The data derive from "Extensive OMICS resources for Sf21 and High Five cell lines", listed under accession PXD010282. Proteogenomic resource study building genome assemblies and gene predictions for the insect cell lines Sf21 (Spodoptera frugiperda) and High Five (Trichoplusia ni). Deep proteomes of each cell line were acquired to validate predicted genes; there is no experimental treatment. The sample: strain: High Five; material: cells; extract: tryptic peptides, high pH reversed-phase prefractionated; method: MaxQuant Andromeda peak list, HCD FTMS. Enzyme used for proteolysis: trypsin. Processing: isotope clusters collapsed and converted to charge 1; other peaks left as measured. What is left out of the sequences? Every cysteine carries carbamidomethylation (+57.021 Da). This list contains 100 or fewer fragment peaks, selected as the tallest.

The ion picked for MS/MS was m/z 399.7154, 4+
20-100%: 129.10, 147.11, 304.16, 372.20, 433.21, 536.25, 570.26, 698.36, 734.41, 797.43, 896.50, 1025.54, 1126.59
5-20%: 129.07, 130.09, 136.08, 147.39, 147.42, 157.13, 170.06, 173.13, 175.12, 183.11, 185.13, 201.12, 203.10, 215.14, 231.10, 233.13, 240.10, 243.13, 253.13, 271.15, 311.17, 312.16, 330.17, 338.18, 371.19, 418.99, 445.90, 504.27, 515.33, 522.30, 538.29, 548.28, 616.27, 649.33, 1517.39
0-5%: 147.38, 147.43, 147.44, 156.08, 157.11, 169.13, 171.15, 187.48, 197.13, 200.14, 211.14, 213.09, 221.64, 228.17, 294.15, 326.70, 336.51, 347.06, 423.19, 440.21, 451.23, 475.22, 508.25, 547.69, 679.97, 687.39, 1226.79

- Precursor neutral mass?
  Take the m/z, subtract 1.00728, multiply what remains by 4, and you get 1594.832 Da.

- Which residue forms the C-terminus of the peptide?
  That is arginine (R).

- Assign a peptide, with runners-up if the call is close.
  IEQVTEVVKHEER
Certainty: 0.99

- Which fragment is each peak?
  570.26 -> y4+; 698.36 -> y5+; 797.43 -> y6+; 1126.59 -> y9+; 896.50 -> y7+; 304.16 -> y2+; 1025.54 -> y8+; 433.21 -> y3+; 175.12 -> y1+; 215.14 -> a2+; 183.11 -> int VT-H2O; 201.12 -> int VT; 371.19 -> b3+; 231.10 -> int TE; 312.16 -> int VTE-H2O; 173.13 -> int VT-CO; 330.17 -> int VTE; 243.13 -> b2+; 203.10 -> int TE-CO; 504.27 -> y8-H2O++; 228.17 -> int VK; 157.11 -> y1-H2O+; 213.09 -> int TE-H2O

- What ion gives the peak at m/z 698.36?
  The m/z 698.36 peak is y5+, meaning the last 5 residues (KHEER), charge 1+.

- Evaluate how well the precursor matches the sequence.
  Since the calculated m/z is 399.7151, the error works out to +0.6 ppm.

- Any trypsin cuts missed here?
  The number of missed sites is 1: after K9.

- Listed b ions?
  b2 and b3.